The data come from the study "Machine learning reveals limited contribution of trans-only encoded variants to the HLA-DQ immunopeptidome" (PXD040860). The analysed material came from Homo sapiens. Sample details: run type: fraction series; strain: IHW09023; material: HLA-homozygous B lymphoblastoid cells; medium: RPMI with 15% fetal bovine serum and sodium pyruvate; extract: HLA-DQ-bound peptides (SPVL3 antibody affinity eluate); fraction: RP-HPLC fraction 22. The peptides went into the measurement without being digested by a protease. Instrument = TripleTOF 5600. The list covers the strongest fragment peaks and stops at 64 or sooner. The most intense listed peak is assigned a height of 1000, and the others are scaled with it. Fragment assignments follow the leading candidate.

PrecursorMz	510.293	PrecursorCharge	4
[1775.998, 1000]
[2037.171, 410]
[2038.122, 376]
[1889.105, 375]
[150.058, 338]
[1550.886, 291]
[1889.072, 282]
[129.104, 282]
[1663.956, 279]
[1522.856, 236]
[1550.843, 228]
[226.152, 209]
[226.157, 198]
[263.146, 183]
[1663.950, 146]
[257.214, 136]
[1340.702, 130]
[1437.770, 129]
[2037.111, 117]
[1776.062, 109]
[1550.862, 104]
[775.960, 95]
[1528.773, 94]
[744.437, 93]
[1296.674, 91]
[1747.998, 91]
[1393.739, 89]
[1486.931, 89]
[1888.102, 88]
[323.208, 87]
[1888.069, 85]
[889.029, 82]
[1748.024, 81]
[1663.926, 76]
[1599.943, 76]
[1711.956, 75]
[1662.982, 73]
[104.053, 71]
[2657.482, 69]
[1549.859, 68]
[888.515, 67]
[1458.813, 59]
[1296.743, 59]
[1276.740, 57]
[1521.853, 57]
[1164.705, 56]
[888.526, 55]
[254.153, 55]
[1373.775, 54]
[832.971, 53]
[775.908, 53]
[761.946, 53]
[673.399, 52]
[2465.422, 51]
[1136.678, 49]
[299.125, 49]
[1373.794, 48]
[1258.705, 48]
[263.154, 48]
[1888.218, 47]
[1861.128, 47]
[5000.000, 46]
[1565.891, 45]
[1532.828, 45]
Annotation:
- 1775.998: b16
- 2038.122: precursor
- 150.058: y1
- 1889.072: b17
- 226.157: b2
- 263.146: y2
- 1393.739: b12
- 323.208: b3
- 889.029: b16²⁺ M+1
- 1748.024: a16
- 1662.982: b15
- 104.053: immonium M
- 888.515: b16²⁺
- 1565.891: b14
Best match: PKPPKPVSKM[Oxidation]RMATPLLM (toss-up, 45%) or PKPPKPVSKMRM[Oxidation]ATPLLM (toss-up, 45%)
Species: Homo sapiens | Neutral mass: 2037.143 Da